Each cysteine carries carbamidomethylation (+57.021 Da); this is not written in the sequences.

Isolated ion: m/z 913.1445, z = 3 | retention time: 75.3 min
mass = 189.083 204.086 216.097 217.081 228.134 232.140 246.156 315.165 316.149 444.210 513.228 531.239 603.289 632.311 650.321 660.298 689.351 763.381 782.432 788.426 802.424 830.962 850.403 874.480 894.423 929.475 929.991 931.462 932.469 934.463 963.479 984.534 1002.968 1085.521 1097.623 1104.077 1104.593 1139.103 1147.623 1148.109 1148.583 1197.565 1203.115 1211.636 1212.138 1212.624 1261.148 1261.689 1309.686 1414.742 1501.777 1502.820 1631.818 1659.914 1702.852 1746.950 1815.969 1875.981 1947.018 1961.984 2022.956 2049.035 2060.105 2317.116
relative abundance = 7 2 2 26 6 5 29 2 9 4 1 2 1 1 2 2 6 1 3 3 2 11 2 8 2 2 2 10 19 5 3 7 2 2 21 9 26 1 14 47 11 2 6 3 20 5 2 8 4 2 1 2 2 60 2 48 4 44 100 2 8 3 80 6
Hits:
1. SEVQSFLAESPPRPDLPVVGASIDAR, probability 99%
Mass error: +1.2 ppm; Backbone bonds with an ion: 16 of 25; Protein match: ubiquitinyl hydrolase 1 (SMACR_08750, A0A8S9A009); Location: 289-314; Residues whose order the peaks leave open: S1-E2, P11-R13, P17-V18, G20-D24, A25-R26
Explained peaks:
216.097  internal QS
217.081  b2+
228.134  internal VQ
246.156  y2+
315.165  internal VQS
316.149  b3+
444.210  b4+
513.228  b5-H2O+
531.239  b5+
660.298  b6-H2O+
689.351  y7+
763.381  b14++
788.426  y8+
929.991  y18-NH3++
984.534  y10+
1097.623  y11+
1104.077  y21++
1139.103  y22-NH3++
1147.623  y22++
1203.115  y23-NH3++
1211.636  y23++
1309.686  y13+
1659.914  y16+
1746.950  y17+
1875.981  y18+
1947.018  y19+
2049.035  b19+
2060.105  y20+

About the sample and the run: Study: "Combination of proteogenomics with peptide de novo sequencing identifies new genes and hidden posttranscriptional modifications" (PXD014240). Sample species: Sordaria macrospora. Conditions of this sample: strain: R19027 (wild type); genotype: wild type; genome: PRJNA391581; material: mycelium; time: 7 days; medium: BMM liquid medium; method: trypsin digestion, pH 8. The enzyme used for digestion was trypsin.